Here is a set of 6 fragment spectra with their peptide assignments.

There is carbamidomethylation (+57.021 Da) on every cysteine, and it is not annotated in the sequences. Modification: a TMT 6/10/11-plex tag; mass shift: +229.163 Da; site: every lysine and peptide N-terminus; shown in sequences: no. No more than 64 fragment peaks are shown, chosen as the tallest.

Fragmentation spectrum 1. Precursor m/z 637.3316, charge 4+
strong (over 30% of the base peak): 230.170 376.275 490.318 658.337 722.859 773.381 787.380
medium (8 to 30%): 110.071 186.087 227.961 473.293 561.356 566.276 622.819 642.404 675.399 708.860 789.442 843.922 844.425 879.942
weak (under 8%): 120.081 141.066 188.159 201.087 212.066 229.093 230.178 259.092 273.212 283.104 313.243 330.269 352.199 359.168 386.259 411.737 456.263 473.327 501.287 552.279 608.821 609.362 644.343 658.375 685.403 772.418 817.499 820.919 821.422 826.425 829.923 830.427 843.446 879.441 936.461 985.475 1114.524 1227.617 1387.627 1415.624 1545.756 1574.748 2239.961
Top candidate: AAETERDELAEEIANNANK
Confidence: very high
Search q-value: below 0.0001
Ion assignments: 186.087 [int. AN] | 201.087 [int. AE] | 229.093 [int. NN] | 230.170 [whole tag] | 259.092 [int. EE] | 273.212 [a1] | 376.275 [y1] | 473.293 [a3] | 490.318 [y2] | 501.287 [b3] | 561.356 [y3] | 566.276 [b8 2+] | 622.819 [b9 2+] | 658.337 [b10 2+] | 658.375 [y4-NH3] | 675.399 [y4] | 722.859 [b11 2+] | 772.418 [y5-NH3] | 787.380 [b12 2+] | 789.442 [y5] | 821.422 [y13-H2O 2+] | 830.427 [y13 2+] | 843.446 [y6-NH3] | 843.922 [b13 2+] | 844.425 [b13 2+ isotope] | 879.441 [b14 2+] | 879.942 [b14 2+ isotope] | 936.461 [b15 2+] | 985.475 [b7-NH3] | 1114.524 [b8-NH3]

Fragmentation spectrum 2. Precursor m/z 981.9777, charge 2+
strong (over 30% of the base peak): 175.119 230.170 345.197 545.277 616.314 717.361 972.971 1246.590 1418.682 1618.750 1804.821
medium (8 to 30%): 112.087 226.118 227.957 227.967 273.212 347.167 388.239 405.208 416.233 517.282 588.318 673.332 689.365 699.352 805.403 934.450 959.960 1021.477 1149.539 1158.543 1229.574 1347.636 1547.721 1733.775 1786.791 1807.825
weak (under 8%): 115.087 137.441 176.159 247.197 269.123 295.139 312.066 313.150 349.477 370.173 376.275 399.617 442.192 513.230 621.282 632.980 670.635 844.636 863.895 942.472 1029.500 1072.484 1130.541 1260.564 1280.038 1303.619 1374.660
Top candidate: DAEATPQSEALSETER
Confidence: very high
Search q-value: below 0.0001
Source protein: Bifocal, isoform F (bif, M9PHA0)
Ion assignments: 112.087 [Imm-R-NH3] | 175.119 [y1] | 226.118 [int. PQ] | 230.170 [whole tag] | 295.139 [int. PQS-H2O] | 313.150 [int. PQS] | 345.197 [b1] | 388.239 [a2] | 405.208 [y3] | 416.233 [b2] | 442.192 [int. PQSE] | 513.230 [int. PQSEA] | 517.282 [a3] | 545.277 [b3] | 588.318 [a4] | 616.314 [b4] | 621.282 [y5] | 689.365 [a5] | 699.352 [b5-H2O] | 717.361 [b5] | 805.403 [y7] | 934.450 [y8] | 942.472 [b7] | 972.971 [parent-H2O 2+] | 1021.477 [y9] | 1029.500 [b8] | 1149.539 [y10] | 1158.543 [b9] | 1229.574 [b10] | 1246.590 [y11] | 1347.636 [y12] | 1418.682 [y13] | 1547.721 [y14] | 1618.750 [y15]

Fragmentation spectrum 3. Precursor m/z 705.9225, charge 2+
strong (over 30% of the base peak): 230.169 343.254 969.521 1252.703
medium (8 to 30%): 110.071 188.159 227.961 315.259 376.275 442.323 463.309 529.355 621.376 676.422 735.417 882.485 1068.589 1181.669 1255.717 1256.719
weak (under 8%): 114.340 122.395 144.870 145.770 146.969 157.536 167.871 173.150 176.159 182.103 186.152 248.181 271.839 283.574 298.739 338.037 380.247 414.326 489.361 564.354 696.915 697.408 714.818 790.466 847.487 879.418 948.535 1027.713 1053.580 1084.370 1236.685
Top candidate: LVSFNGTSK
Confidence: very high
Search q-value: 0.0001
Source protein: Protein transport protein Sec31A (Sec31, A0A0B4LEZ1)
Ion assignments: 230.169 [whole tag] | 315.259 [a1] | 343.254 [b1] | 376.275 [y1] | 414.326 [a2] | 442.323 [b2] | 463.309 [y2] | 529.355 [b3] | 564.354 [y3] | 621.376 [y4] | 676.422 [b4] | 696.915 [parent-H2O 2+] | 697.408 [parent-NH3 2+] | 735.417 [y5] | 790.466 [b5] | 847.487 [b6] | 882.485 [y6] | 948.535 [b7] | 969.521 [y7] | 1068.589 [y8]

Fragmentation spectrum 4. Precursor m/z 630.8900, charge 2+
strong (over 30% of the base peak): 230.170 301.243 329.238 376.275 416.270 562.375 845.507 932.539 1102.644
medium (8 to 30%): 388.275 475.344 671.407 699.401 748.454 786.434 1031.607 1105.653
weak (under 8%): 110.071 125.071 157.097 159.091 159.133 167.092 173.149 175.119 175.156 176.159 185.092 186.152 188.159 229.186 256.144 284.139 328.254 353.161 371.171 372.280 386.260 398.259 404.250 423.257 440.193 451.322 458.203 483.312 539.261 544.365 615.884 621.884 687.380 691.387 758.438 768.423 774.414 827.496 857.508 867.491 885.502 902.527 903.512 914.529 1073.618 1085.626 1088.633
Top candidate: VSPWSVK
Confidence: very high
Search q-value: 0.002
Ion assignments: 157.097 [int. SP-CO] | 159.091 [Imm-W] | 185.092 [int. SP] | 230.170 [whole tag] | 256.144 [int. PW-CO] | 284.139 [int. PW] | 301.243 [a1] | 329.238 [b1] | 353.161 [int. SPW-H2O] | 371.171 [int. SPW] | 376.275 [y1] | 388.275 [a2] | 398.259 [b2-H2O] | 416.270 [b2] | 423.257 [y5 2+] | 458.203 [int. SPWS] | 475.344 [y2] | 544.365 [y3-H2O] | 562.375 [y3] | 621.884 [parent-H2O 2+] | 671.407 [a4] | 699.401 [b4] | 748.454 [y4] | 758.438 [a5] | 768.423 [b5-H2O] | 786.434 [b5] | 827.496 [y5-H2O] | 845.507 [y5] | 857.508 [a6] | 867.491 [b6-H2O] | 885.502 [b6] | 914.529 [y6-H2O] | 932.539 [y6]

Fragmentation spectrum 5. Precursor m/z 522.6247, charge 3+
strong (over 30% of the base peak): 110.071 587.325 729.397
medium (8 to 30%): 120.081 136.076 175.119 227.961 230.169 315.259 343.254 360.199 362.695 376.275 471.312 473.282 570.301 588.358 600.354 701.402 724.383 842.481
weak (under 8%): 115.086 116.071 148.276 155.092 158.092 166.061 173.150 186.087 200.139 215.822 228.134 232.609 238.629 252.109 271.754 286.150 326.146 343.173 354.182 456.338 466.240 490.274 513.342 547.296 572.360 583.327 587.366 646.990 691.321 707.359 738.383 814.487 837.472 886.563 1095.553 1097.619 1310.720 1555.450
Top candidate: LQEEIHNLGQR
Confidence: very high
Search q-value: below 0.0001
Source protein: Protein lava lamp (lva, Q8MSS1)
Ion assignments: 110.071 [Imm-H] | 158.092 [y1-NH3] | 175.119 [y1] | 186.087 [int. GQ] | 200.139 [int. NL-CO] | 228.134 [int. NL] | 230.169 [whole tag] | 252.109 [int. HN] | 286.150 [y2-NH3] | 315.259 [a1] | 343.173 [y3-NH3] | 343.254 [b1] | 354.182 [y6-NH3 2+] | 360.199 [y3] | 362.695 [y6 2+] | 471.312 [b2] | 473.282 [y4] | 490.274 [b6 2+] | 547.296 [b7 2+] | 570.301 [y5-NH3] | 572.360 [a3] | 583.327 [b3-NH3] | 587.325 [y5] | 600.354 [b3] | 701.402 [a4] | 707.359 [y6-NH3] | 724.383 [y6] | 729.397 [b4] | 814.487 [a5] | 837.472 [y7] | 842.481 [b5] | 1095.553 [y9]

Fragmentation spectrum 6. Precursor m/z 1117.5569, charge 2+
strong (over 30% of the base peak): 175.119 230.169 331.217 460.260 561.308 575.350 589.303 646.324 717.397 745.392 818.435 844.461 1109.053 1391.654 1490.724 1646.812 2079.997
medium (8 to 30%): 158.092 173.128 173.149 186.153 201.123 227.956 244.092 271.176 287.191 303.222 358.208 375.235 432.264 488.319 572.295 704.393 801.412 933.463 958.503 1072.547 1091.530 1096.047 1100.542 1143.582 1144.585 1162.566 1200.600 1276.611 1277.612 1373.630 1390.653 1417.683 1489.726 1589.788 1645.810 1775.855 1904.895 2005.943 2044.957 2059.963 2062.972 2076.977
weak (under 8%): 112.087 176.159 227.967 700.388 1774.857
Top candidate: TEEGVVNNAGTDNESISIR
Confidence: very high
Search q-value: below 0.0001
Source protein: Adult cuticle protein 65Aa (Acp65Aa, P91941)
Ion assignments: 112.087 [Imm-R-NH3] | 158.092 [y1-NH3] | 173.128 [int. SI-CO] | 175.119 [y1] | 201.123 [int. SI] | 230.169 [whole tag] | 244.092 [int. NE] | 271.176 [y2-NH3] | 303.222 [a1] | 331.217 [b1] | 358.208 [y3-NH3] | 375.235 [y3] | 432.264 [a2] | 460.260 [b2] | 488.319 [y4] | 561.308 [a3] | 575.350 [y5] | 589.303 [b3] | 646.324 [b4] | 704.393 [y6] | 717.397 [a5] | 745.392 [b5] | 801.412 [y7-NH3] | 818.435 [y7] | 844.461 [b6] | 933.463 [y8] | 958.503 [b7] | 1072.547 [b8] | 1091.530 [y10] | 1109.053 [parent-NH3 2+] | 1143.582 [b9] | 1144.585 [b9 isotope] | 1162.566 [y11] | 1200.600 [b10] | 1276.611 [y12] | 1373.630 [y13-NH3] | 1390.653 [y13] | 1489.726 [y14] | 1645.810 [y16] | 1774.857 [y17]

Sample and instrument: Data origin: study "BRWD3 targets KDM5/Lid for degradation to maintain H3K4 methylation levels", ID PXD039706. This one is from Drosophila melanogaster. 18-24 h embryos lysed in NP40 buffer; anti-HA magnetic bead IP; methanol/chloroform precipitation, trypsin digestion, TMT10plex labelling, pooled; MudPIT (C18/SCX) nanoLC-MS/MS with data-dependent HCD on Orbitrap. The sample: material: embryos; time: 18-24 h after egg laying; extract: anti-HA immunoprecipitation; mixed conditions: BRWD3-HA IP and Oregon-R control IP, 3 replicates each. Enzymatic digestion was performed using trypsin. The peptide ions were fragmented by HCD; the mass spectrometer was Orbitrap Fusion.